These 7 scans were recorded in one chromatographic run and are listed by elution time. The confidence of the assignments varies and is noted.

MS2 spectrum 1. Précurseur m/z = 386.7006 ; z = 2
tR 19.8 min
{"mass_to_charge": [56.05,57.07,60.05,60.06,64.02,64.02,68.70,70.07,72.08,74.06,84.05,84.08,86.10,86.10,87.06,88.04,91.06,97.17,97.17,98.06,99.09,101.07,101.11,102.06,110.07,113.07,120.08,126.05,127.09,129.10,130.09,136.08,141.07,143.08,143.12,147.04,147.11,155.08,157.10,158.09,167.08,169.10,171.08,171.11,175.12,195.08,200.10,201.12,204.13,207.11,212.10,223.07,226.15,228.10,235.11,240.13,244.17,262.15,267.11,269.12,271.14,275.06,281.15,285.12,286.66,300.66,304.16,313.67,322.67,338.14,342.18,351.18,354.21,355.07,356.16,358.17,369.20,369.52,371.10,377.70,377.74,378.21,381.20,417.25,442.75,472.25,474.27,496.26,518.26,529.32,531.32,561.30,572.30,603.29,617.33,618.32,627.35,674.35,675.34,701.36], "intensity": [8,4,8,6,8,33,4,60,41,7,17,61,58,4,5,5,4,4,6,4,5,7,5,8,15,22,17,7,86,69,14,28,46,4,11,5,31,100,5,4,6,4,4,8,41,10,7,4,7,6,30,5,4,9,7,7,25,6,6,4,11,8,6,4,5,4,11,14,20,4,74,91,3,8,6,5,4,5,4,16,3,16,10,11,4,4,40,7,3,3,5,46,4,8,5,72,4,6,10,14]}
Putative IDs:
* (+26)-AGGSGLER 0.75
Measured neutral mass: 771.387 Da
Fragment ions: imm(S) (60.05), a1 (70.07), imm(E-H2O) (84.05), imm(L/I) (86.10), b1 (98.06), imm(E) (102.06), a2 (127.09), b2 (155.08), y1-NH3 (158.09), y1 (175.12), b3 (212.10), y5²⁺ (281.15), y6-H2O²⁺ (300.66), y2 (304.16), b5-H2O (338.14), b5 (356.16), p-H2O²⁺ (377.70), y3 (417.25), y4 (474.27), y5 (561.30), y6 (618.32), y7 (675.34)

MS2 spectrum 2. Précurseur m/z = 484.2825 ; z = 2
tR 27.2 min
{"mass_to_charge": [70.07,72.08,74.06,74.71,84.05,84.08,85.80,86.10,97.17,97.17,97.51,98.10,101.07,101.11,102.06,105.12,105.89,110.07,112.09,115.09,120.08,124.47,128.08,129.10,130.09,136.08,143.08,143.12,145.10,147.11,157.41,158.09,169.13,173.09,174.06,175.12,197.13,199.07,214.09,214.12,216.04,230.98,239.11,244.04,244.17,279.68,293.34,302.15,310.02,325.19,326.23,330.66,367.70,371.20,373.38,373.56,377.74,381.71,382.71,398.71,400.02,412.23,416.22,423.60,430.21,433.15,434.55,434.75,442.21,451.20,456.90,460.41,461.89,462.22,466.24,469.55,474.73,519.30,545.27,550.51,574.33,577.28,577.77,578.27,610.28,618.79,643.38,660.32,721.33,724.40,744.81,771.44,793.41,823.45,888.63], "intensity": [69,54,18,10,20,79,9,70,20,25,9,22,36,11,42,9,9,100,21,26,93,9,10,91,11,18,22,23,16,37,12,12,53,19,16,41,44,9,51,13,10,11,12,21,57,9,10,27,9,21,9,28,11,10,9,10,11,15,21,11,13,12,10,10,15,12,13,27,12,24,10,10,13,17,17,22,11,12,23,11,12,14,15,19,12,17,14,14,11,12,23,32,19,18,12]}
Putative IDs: no reliable match
Measured neutral mass: 966.550 Da

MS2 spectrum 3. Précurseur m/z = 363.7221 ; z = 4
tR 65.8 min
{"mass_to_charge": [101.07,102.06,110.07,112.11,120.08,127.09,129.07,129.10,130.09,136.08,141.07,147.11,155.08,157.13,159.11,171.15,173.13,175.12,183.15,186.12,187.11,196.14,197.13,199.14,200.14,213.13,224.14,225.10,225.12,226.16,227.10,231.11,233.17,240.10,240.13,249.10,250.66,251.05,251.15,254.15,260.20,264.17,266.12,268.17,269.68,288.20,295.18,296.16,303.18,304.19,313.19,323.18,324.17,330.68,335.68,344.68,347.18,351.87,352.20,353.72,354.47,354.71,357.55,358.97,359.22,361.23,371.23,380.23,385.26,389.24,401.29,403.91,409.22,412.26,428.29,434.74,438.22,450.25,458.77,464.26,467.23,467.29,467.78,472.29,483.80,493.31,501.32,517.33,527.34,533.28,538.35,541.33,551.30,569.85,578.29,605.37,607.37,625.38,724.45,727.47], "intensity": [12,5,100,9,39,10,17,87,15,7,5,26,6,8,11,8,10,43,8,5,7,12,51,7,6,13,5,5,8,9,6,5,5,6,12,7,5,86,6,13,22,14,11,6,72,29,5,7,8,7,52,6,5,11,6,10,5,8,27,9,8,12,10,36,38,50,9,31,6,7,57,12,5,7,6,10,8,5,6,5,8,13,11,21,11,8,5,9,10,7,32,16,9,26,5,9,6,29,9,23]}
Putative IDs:
* QLAGPEKPIKELK selected as M+1 0.99
Modified residues: none | Formula: C66H115N17O19 | Calculated mass: 1449.8555 Da | Cleavages seen: 9 of 12 | Taxon: Drosophila melanogaster | Measured neutral mass: 1450.859 Da (M+1 peak) | Order not shown by the fragments: Q1-L2, P5-E6, P8-I9
Fragment ions: a1 (101.07), imm(E) (102.06), y1-H2O (129.10), y1-NH3 (130.09), y1 (147.11), y3-H2O²⁺ (186.12), b2-H2O (224.14), b2-NH3 (225.12), y4-NH3²⁺ (250.66), y2 (260.20), b3-H2O (295.18), b3-NH3 (296.16), b4-H2O (352.20), p-H2O⁴⁺ (358.97), p-H2O⁴⁺ 13C (359.22), y9³⁺ (361.23), y3-H2O (371.23), y10³⁺ (380.23), y3 (389.24), y11³⁺ (403.91), y7²⁺ (428.29), b9-H2O²⁺ (458.77), y8-H2O²⁺ (483.80), y4 (517.33), y9²⁺ (541.33), y10²⁺ (569.85), b6-H2O (578.29), y11²⁺ (605.37), y6 (727.47)

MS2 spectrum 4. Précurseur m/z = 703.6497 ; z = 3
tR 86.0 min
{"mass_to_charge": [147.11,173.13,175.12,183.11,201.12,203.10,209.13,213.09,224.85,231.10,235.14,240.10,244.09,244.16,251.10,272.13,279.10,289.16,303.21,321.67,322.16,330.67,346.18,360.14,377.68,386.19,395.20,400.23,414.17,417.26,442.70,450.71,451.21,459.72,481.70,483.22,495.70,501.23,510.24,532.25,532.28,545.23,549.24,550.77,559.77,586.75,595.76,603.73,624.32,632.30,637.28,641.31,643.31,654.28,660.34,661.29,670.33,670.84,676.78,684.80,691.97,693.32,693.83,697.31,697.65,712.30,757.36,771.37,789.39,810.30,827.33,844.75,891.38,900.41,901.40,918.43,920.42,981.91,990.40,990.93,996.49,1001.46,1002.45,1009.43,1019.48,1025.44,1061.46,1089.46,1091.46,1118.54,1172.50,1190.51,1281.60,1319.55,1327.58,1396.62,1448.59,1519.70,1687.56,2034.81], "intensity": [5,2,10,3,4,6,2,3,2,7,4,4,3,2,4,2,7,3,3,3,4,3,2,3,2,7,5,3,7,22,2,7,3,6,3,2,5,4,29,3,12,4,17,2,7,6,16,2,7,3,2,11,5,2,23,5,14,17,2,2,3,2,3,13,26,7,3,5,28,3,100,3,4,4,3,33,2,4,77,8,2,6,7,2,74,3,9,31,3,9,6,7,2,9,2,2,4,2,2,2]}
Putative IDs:
* RDNYYDYVTEEQDNRK selected as M+1 0.99
Modified residues: none | Formula: C89H130N26O34 | Calculated mass: 2106.9243 Da | Cleavages seen: 13 of 15 | Measured neutral mass: 2107.927 Da (M+1 peak) | Order not shown by the fragments: R1-D2, N3-Y4
Fragment ions: y1 (147.11), int VT-CO (173.13), int VT-H2O (183.11), int VT (201.12), int TE-CO (203.10), y3²⁺ (209.13), int TE-H2O (213.09), int TE (231.10), int QD (244.09), int YD-CO (251.10), b2 (272.13), int YD (279.10), y2 (303.21), y5-H2O²⁺ (321.67), y5-NH3²⁺ (322.16), y5²⁺ (330.67), int TEE (360.14), y6-H2O²⁺ (386.19), y6²⁺ (395.20), y3-NH3 (400.23), b6²⁺ (414.17), y3 (417.26), y7-H2O²⁺ (450.71), y7-NH3²⁺ (451.21), y7²⁺ (459.72), b7²⁺ (495.70), y8-H2O²⁺ (501.23), y8²⁺ (510.24), y4 (532.28), b8²⁺ (545.23), b4 (549.24), y9-H2O²⁺ (550.77), y9²⁺ (559.77), b9-H2O²⁺ (586.75), b9²⁺ (595.76), y10-H2O²⁺ (632.30), y10²⁺ (641.31), y5-NH3 (643.31), y5 (660.34), p-H2O³⁺ (697.31), p-NH3³⁺ (697.65), b5 (712.30), y6-H2O (771.37), y6 (789.39), b6-NH3 (810.30), b6 (827.33), y7-H2O (900.41), y7-NH3 (901.40), y7 (918.43), b7 (990.40), y8-H2O (1001.46), y8-NH3 (1002.45), y8 (1019.48), a8 (1061.46), b8 (1089.46), y9 (1118.54), b9-H2O (1172.50), b9 (1190.51), y10 (1281.60), b10 (1319.55), y11 (1396.62), b11 (1448.59)

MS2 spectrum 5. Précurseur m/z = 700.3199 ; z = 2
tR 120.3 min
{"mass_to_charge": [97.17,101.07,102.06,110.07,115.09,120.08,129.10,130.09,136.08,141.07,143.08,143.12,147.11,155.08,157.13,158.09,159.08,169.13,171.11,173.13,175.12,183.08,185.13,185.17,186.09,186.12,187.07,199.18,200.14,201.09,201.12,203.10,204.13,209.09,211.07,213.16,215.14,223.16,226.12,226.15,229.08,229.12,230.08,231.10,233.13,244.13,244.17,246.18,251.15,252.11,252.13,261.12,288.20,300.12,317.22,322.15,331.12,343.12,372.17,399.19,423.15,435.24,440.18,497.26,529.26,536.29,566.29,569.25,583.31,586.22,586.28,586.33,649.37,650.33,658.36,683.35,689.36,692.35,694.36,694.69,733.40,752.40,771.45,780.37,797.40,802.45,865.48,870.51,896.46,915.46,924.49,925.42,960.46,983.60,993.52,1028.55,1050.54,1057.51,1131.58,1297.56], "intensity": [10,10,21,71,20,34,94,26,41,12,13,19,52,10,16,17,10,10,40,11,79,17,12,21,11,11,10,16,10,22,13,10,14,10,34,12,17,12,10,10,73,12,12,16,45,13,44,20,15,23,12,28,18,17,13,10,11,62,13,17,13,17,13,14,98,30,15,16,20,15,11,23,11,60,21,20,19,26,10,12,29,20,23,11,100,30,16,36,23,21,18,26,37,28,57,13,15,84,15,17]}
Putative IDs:
* (ac)-ADNPYFNTM(ox)IR 0.85
Modified residues: acetylation on the N-terminus and oxidation on M9 | Formula: C61H90N16O20S | Calculated mass: 1398.6238 Da | Cleavages seen: 9 of 10 | Measured neutral mass: 1398.625 Da | Order not shown by the fragments: A1-D2
Fragment ions: imm(F) (120.08), imm(Y) (136.08), y1-NH3 (158.09), y1 (175.12), a2 (201.09), b2-H2O (211.07), b2 (229.08), y2 (288.20), b3 (343.12), b4-NH3 (423.15), y3 (435.24), b4 (440.18), y8-CH4SO²⁺ (497.26), y8²⁺ (529.26), y4 (536.29), b5-NH3 (586.22), y9²⁺ (586.28), y5-CH4SO (586.33), y5 (650.33), y6-CH4SO (733.40), y6-NH3 (780.37), y6 (797.40), y7-CH4SO (896.46), y7 (960.46), y8-CH4SO (993.52), y8 (1057.51)

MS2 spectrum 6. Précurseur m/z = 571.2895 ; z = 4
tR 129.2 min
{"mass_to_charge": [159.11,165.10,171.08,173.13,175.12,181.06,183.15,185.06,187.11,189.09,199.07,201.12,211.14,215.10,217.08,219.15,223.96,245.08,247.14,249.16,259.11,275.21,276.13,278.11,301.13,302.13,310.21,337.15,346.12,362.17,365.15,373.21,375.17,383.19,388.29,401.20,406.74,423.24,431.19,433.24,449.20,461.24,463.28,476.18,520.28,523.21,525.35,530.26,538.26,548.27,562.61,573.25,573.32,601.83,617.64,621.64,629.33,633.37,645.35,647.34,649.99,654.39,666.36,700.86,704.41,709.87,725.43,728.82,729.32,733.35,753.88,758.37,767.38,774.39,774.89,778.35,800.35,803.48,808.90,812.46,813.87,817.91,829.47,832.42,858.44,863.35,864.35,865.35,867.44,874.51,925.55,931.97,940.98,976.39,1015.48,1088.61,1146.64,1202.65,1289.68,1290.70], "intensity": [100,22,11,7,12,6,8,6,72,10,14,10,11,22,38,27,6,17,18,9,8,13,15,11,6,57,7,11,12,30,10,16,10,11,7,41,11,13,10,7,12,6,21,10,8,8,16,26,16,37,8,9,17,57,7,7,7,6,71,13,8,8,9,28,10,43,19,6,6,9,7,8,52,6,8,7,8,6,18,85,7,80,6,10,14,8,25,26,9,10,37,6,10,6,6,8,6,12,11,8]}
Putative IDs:
* SVDVFVTDESGGYISAEHIKK selected as M+1 0.99
Modified residues: none | Formula: C101H157N25O35 | Calculated mass: 2280.1274 Da | Cleavages seen: 18 of 20 | Taxon: Drosophila melanogaster | Measured neutral mass: 2281.129 Da (M+1 peak) | Order not shown by the fragments: S1-V2
Fragment ions: a2 (159.11), int VT-CO (173.13), b2 (187.11), int TD-CO (189.09), int TD-H2O (199.07), int VT (201.12), int VD (215.10), int TD (217.08), int VF-CO (219.15), int DE (245.08), int VF (247.14), y2 (275.21), int GGY (278.11), b3 (302.13), int TDE (346.12), int DVF (362.17), int SGGY (365.15), a4 (373.21), b4-H2O (383.19), y3 (388.29), b4 (401.20), y7²⁺ (406.74), int VDVF (461.24), y8²⁺ (463.28), a5 (520.28), y4 (525.35), b5-H2O (530.26), b5 (548.27), y10²⁺ (573.32), y11²⁺ (601.83), b6-H2O (629.33), y12²⁺ (645.35), b6 (647.34), y5 (654.39), y13-H2O²⁺ (700.86), y13²⁺ (709.87), y6 (725.43), y14-H2O²⁺ (758.37), y14²⁺ (767.38), y15-H2O²⁺ (808.90), y7 (812.46), y15²⁺ (817.91), y16-H2O²⁺ (858.44), y16²⁺ (867.44), y8 (925.55), y17-H2O²⁺ (931.97), y17²⁺ (940.98), y9 (1088.61), y11 (1202.65), y12 (1289.68)

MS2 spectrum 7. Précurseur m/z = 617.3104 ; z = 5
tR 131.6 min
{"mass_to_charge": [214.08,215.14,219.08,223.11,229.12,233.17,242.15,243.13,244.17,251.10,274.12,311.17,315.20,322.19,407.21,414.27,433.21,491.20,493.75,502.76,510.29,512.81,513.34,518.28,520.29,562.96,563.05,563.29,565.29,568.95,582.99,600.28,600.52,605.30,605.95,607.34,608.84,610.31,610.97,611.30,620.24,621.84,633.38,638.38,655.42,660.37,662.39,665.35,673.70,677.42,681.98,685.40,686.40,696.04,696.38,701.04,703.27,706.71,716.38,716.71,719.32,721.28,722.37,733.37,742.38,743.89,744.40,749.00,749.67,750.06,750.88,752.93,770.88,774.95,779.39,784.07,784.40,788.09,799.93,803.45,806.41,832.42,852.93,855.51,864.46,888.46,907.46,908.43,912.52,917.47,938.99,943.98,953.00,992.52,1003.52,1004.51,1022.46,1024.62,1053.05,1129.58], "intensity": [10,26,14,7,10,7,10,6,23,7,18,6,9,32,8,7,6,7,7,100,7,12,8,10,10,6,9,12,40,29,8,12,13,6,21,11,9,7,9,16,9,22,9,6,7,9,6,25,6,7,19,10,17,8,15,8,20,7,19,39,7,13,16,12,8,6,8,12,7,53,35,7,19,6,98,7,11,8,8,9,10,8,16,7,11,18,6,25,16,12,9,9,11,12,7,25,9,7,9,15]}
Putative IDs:
* M(ox)SQGAETLTGAEHFGPQVEAPHISITTKK selected as M+1 0.85
Modified residues: oxidation on M1 | Formula: C133H213N37O45S | Calculated mass: 3080.5237 Da | Cleavages seen: 11 of 28 | Taxon: Drosophila melanogaster | Measured neutral mass: 3081.516 Da (M+1 peak) | Order not shown by the fragments: M1-A5, G10-A11, E12-F14, P16-Q17, V18-A20, P21-I23, S24-K29
Fragment ions: b5 (491.20), y9²⁺ (512.81), b6 (620.24), y12²⁺ (662.39), y18³⁺ (673.70), y6 (677.42), b7-H2O (703.27), y20³⁺ (716.38), y20³⁺ 13C (716.71), b7 (721.28), y21³⁺ (750.06), y14²⁺ (774.95), y15²⁺ (803.45), y24³⁺ (864.46), y9 (1024.62)

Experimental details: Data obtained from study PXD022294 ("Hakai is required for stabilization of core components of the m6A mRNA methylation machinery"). Sample organism: Drosophila melanogaster. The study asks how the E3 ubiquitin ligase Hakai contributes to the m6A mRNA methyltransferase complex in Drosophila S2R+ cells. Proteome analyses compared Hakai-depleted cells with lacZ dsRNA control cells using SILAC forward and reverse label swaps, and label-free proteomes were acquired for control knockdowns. Recorded for this sample: strain: S2R+; material: cells; genotype: control knockdown (lacZ dsRNA). Protein cleavage by trypsin. The instrument was Q Exactive Plus, and the fragmentation method was HCD.